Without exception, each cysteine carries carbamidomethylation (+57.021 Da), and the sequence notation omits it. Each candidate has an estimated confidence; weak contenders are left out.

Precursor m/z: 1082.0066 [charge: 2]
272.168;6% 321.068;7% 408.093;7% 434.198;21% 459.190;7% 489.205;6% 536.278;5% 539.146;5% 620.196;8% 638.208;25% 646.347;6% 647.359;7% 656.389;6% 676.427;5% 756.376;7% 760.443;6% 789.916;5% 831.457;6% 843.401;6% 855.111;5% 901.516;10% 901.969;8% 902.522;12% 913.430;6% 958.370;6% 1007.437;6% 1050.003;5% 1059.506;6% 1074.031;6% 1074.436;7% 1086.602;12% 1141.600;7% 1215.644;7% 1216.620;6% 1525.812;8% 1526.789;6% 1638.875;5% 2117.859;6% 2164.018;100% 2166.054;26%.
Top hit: SMVCCPVNENAAALIVSDGR
ID confidence: fairly confident
Runners-up: none
Mods: only the fixed ones; Elemental formula: C87H147N27O31S3; Intensity explained: 25%; Source protein: WD repeat-containing protein 11 (Wdr11, Q8K1X1); Observed mass: 2161.999 Da; Cleavage: one end was not made by the enzyme; Stretches of unproven order: S1-C4, P6-N8, N10-A11, A12-L14, I15-V16, S17-R20
Fragment ions:
272.168;6% [unassigned] 321.068;7% [unassigned] 408.093;7% [unassigned] 434.198;21% [y4] 459.190;7% [unassigned] 489.205;6% [unassigned] 536.278;5% [unassigned] 539.146;5% [unassigned] 620.196;8% [b5-18] 638.208;25% [b5] 646.347;6% [y6] 647.359;7% [unassigned] 656.389;6% [unassigned] 676.427;5% [unassigned] 756.376;7% [unassigned] 760.443;6% [unassigned] 789.916;5% [unassigned] 831.457;6% [unassigned] 843.401;6% [y16^2] 855.111;5% [unassigned] 901.516;10% [y9] 901.969;8% [unassigned] 902.522;12% [unassigned] 913.430;6% [unassigned] 958.370;6% [unassigned] 1007.437;6% [unassigned] 1050.003;5% [unassigned] 1059.506;6% [unassigned] 1074.031;6% [unassigned] 1074.436;7% [unassigned] 1086.602;12% [y11] 1141.600;7% [unassigned] 1215.644;7% [y12] 1216.620;6% [unassigned] 1525.812;8% [y15] 1526.789;6% [unassigned] 1638.875;5% [unassigned] 2117.859;6% [unassigned] 2164.018;100% [unassigned] 2166.054;26% [unassigned].

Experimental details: The sample derives from Mus musculus. The study asks how loss of the transmembrane protein TMEM232 causes immotile, malformed sperm and male infertility in mice. Sperm from caudal epididymides of three Tmem232 knockout and three wild-type adult mice were compared by TMT-labelled quantitative proteomics. Conditions of this sample: material: sperm from caudal epididymis; time: 8 weeks old; multiplexed genotypes: Tmem232 knockout and wild type. For digestion, trypsin was used. Acquisition was done on timsTOF Pro. Note that fragments of known charge are reported as if singly charged.